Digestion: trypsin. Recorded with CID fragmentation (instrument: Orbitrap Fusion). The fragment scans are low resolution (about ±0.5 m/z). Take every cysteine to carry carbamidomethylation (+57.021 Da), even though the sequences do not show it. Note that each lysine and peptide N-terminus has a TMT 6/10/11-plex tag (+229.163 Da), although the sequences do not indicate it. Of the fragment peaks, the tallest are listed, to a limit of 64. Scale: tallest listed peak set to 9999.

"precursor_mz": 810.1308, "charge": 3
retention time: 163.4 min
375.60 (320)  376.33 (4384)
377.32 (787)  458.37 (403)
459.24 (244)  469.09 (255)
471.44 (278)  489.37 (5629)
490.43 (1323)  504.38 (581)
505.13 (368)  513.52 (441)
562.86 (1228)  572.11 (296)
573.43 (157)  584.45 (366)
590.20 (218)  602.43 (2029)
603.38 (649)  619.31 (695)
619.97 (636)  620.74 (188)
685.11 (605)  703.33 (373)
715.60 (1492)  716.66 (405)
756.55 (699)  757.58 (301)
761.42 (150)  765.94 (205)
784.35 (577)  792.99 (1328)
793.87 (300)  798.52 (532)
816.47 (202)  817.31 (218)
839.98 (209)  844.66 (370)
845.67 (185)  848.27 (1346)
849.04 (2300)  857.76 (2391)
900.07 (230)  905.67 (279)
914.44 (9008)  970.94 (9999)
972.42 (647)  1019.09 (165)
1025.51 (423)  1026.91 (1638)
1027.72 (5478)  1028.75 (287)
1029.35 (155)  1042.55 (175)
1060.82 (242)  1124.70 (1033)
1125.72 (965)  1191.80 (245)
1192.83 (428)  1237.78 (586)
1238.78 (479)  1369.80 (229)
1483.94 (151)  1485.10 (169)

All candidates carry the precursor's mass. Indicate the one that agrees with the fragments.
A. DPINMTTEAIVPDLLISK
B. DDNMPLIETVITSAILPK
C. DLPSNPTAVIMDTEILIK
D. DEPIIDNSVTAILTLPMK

It is C, DLPSNPTAVIMDTEILIK.

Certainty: 0.99
Peak assignments:
- 376.33: y1
- 377.32: y1 M+1
- 458.37: b2
- 471.44: y2-H2O
- 489.37: y2
- 490.43: y2 M+1
- 562.86: b9²⁺
- 584.45: y3-H2O
- 602.43: y3
- 603.38: y3 M+1
- 685.11: b11²⁺
- 715.60: y4
- 716.66: y4 M+1
- 756.55: b5
- 757.58: b5 M+1
- 792.99: b13²⁺
- 844.66: y5
- 845.67: y5 M+1
- 857.76: b14²⁺
- 914.44: b15²⁺
- 970.94: b16²⁺
- 1025.51: b8
- 1026.91: b17²⁺
- 1060.82: y7
- 1124.70: b9
- 1191.80: y8
- 1237.78: b10
- 1238.78: b10 M+1